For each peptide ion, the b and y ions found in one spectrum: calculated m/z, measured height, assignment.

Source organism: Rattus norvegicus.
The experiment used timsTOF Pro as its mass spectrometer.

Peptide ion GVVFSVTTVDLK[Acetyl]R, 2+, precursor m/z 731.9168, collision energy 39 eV
• 256.166:384 <b3>
• 403.234:490 <b4>
• 458.309:649 <y3>
• 490.266:464 <b5>
• 573.336:60 <y4>
• 589.334:139 <b6>
• 672.404:338 <y5>
• 690.382:238 <b7>
• 773.452:404 <y6>
• 874.499:1000 <y7>
• 973.568:271 <y8>
• 1060.600:517 <y9>
• 1207.668:596 <y10>
• 1306.737:450 <y11>

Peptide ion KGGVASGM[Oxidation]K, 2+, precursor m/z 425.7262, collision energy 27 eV
• 500.283:622 <b6>
• 509.239:408 <y5>
• 557.304:476 <b7>
• 608.307:388 <y6>
• 665.329:466 <y7>
• 704.340:708 <b8>
• 722.350:1000 <y8>

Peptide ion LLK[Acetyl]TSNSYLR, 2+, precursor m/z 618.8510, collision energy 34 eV
• 227.175:257 <b2>
• 288.203:387 <y2>
• 397.281:353 <b3>
• 451.266:353 <y3>
• 498.329:282 <b4>
• 538.298:119 <y4>
• 585.361:78 <b5>
• 652.341:505 <y5>
• 699.404:175 <b6>
• 739.373:688 <y6>
• 786.436:33 <b7>
• 840.421:792 <y7>
• 1010.527:1000 <y8>
• 1123.611:264 <y9>

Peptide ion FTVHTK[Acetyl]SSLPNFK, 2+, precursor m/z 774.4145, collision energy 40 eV
• 294.181:340 <y2>
• 408.224:295 <y3>
• 485.251:229 <b4>
• 505.277:1000 <y4>
• 586.298:229 <b5>
• 618.361:80 <y5>
• 705.393:198 <y6>
• 756.404:323 <b6>
• 792.425:250 <y7>
• 843.436:35 <b7>
• 930.468:233 <b8>
• 962.531:302 <y8>
• 1043.552:219 <b9>
• 1063.578:174 <y9>
• 1200.637:38 <y10>
• 1254.648:149 <b11>

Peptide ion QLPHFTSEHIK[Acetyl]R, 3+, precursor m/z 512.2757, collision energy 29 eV
• 242.150:447 <b2>
• 298.187:926 <y4²⁺>
• 345.224:547 <y2>
• 406.225:469 <y6²⁺>
• 456.749:421 <y7²⁺>
• 458.309:147 <y3>
• 476.262:321 <b4>
• 530.283:642 <y8²⁺>
• 595.367:426 <y4>
• 598.812:426 <y9²⁺>
• 647.339:1000 <y10²⁺>
• 724.410:200 <y5>
• 811.442:353 <y6>
• 912.490:395 <y7>
• 940.452:111 <b8>
• 1059.558:216 <y8>
• 1196.617:163 <y9>

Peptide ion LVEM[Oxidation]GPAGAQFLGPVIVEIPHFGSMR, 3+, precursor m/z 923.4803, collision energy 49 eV
• 393.191:379 <y3>
• 416.200:1000 <y7²⁺>
• 450.213:576 <y4>
• 489.238:621 <b4>
• 546.259:295 <b5>
• 597.281:561 <y5>
• 643.340:311 <y11²⁺>
• 692.874:689 <y12²⁺>
• 714.349:515 <b7>
• 831.393:689 <y7>
• 842.408:280 <b9>
• 944.477:189 <y8>
• 970.466:136 <b10>
• 1028.046:470 <y19²⁺>
• 1073.520:151 <y9>
• 1172.588:99 <y10>
• 1285.672:235 <y11>
• 1287.640:477 <b13>